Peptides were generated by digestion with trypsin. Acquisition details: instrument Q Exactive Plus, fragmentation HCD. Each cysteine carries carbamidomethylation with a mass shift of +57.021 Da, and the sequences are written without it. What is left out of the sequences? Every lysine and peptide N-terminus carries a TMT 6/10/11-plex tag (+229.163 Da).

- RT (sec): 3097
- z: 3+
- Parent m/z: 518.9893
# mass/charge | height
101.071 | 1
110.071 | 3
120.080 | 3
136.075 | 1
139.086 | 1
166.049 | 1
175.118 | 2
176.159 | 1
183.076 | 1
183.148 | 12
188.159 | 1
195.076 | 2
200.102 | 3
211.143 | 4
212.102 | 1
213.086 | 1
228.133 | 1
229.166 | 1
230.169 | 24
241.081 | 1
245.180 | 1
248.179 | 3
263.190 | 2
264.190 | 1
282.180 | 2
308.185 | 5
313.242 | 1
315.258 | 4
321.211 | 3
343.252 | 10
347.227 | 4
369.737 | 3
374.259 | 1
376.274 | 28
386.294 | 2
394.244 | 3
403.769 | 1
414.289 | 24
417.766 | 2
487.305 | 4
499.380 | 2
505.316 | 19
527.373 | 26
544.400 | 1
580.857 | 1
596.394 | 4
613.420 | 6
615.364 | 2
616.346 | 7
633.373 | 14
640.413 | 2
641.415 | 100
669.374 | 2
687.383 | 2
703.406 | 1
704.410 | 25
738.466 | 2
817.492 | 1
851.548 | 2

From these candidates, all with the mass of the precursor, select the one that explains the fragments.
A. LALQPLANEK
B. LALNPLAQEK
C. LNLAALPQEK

B fits best.

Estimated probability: 0.99
Marked peaks: immonium Q (101.071) | internal PL-CO (183.148) | internal AQ (200.102) | internal PL (211.143) | internal NP (212.102) | internal LN (228.133) | cleaved tag (230.169) | internal PLA (282.180) | y3-H2O 2+ (308.185) | a1 (315.258) | b1 (343.252) | y1 (376.274) | a2 (386.294) | b2 (414.289) | y2-H2O (487.305) | a3 (499.380) | y2 (505.316) | b3 (527.373) | a4 (613.420) | y3-H2O (615.364) | y3-NH3 (616.346) | y3 (633.373) | b4 (641.415) | y4-NH3 (687.383) | y4 (704.410) | b5 (738.466) | y5 (817.492) | b6 (851.548)